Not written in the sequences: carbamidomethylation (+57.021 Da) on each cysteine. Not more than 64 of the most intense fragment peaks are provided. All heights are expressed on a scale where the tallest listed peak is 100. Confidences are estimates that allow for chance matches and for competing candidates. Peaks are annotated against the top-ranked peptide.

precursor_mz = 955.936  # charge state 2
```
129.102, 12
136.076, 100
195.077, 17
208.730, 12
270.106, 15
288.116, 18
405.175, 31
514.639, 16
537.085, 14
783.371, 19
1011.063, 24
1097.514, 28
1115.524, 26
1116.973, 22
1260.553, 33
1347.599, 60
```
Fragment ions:
y(6): 783.371
y(8): 1097.514
y(9): 1260.553
y(10): 1347.599
b(3): 288.116
y(1)-H2O: 129.102
b(3)-H2O: 270.106
int(QEF): 405.175
Imm-Y: 136.076
Top hit: ETGYISYWQEFCISK - 0.90
Modified residues: only the fixed ones
Chemical formula: C88H123N19O27S
Calculated monoisotopic mass: 1909.8557 Da
Matched intensity: 71%
Bond coverage: 5 of 14
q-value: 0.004
Source protein: Dynein, axonemal, heavy chain 3, isoform D (Dnah3, Q9VZ77)
Position in protein: 2269-2283
Protein's organism: Drosophila melanogaster
Precursor neutral mass: 1909.857 Da
Residues whose order the peaks leave open: E1-G3, Y4-I5, W8-Q9, E10-K15

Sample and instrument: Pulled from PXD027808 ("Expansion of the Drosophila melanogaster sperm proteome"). Biological source: Drosophila melanogaster. Sample conditions: strain: w1118; material: sperm from seminal vesicles; time: 7 days old; medium: cornmeal medium. The digesting enzyme was trypsin. These spectra were measured on Q Exactive.